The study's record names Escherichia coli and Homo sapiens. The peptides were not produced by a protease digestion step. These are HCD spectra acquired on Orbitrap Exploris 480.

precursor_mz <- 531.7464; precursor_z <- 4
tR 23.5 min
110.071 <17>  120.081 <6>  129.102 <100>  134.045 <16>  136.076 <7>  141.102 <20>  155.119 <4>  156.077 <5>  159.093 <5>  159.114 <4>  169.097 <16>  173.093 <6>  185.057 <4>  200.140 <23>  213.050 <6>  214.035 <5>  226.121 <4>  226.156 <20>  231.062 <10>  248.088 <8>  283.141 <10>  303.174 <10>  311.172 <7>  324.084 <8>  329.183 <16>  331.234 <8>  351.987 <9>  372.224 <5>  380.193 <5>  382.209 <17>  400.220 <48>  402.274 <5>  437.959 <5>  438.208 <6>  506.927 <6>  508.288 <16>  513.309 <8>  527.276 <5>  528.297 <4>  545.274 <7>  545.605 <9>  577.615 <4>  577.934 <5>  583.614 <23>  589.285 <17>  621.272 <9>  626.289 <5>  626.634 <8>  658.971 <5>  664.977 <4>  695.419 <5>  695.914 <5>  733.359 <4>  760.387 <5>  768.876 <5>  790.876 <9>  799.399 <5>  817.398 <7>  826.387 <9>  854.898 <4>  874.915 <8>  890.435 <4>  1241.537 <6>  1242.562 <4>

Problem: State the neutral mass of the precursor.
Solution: 2122.956 Da, i.e. (m/z − 1.00728) × 4.

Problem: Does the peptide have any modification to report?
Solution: None.

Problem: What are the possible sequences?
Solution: {"PAGGPKPPSGKKDWDDDQND": "99%"}

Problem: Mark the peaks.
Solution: y1 (134.045); y2 (248.088); b2 (169.097); b3 (226.121); b4 (283.141); b5 (380.193); b6 (508.288); b7++ (303.174); b15+++ (506.927); b16++ (817.398); b16+++ (545.274); b17++ (874.915); b17+++ (583.614); y2-NH3 (231.062); a2 (141.102); int. KKD (372.224); imm(W) (159.093); b16+++ M+1 (545.605)

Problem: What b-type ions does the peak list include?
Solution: b2, b3, b4, b5, b6, b7, b15, b16 and b17.

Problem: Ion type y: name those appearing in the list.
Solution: y1 and y2.

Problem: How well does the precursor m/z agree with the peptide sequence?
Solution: The error is +0.4 ppm, given a calculated m/z of 531.7462.

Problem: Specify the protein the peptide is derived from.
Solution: T-complex protein 1 subunit theta (CCT8, P50990, Homo sapiens), residues 529 to 548.